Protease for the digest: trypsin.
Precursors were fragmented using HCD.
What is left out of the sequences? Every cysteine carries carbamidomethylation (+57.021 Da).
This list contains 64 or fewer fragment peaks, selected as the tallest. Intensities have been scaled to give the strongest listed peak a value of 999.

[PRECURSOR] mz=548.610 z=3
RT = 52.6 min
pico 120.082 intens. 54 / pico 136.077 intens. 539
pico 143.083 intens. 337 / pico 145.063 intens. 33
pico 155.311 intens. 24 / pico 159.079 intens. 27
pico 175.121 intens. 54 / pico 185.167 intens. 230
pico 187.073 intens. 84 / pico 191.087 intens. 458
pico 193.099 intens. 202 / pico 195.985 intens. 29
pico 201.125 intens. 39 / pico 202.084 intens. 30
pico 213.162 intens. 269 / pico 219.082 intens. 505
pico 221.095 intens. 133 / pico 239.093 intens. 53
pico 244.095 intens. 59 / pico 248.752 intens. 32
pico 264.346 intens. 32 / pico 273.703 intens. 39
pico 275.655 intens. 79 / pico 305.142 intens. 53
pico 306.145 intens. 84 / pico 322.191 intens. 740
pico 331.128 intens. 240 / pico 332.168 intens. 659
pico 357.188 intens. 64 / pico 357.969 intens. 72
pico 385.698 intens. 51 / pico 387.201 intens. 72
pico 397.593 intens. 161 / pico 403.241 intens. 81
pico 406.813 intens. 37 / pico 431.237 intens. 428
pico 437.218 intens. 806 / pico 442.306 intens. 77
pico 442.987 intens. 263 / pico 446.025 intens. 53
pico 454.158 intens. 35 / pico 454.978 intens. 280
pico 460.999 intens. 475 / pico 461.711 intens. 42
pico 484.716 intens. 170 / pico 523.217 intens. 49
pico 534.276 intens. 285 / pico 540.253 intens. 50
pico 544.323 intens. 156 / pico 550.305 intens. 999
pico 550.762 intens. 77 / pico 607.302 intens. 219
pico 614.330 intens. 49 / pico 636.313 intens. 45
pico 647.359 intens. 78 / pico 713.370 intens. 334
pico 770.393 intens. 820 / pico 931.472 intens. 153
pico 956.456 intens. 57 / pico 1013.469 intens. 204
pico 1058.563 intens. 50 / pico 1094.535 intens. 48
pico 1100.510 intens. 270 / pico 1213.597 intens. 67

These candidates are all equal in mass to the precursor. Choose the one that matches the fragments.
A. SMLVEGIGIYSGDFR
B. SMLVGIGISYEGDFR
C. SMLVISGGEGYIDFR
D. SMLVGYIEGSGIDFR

Selected: C, SMLVISGGEGYIDFR. The b and y ions that match come to 9 for A, 9 for B, 21 for C and 12 for D.

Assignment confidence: 0.99
Annotation: y1 at 175.121 | y2 at 322.191 | y3 at 437.218 | y4 at 550.305 | y4++ at 275.655 | y5 at 713.370 | y5++ at 357.188 | y6 at 770.393 | y6++ at 385.698 | y8 at 956.456 | y9 at 1013.469 | y10 at 1100.510 | y10++ at 550.762 | y11 at 1213.597 | y11++ at 607.302 | b2 at 219.082 | b3 at 332.168 | b4 at 431.237 | b5 at 544.323 | b10 at 931.472 | b11 at 1094.535 | a2 at 191.087 | a4 at 403.241 | internal-SG at 145.063 | internal-GE-CO at 159.079 | internal-LV-CO at 185.167 | internal-GE at 187.073 | internal-GY-CO at 193.099 | internal-IS at 201.125 | internal-SGG at 202.084 | internal-LV at 213.162 | internal-GY at 221.095 | internal-GGE at 244.095 | internal-SGGE at 331.128 | immonium F at 120.082 | immonium Y at 136.077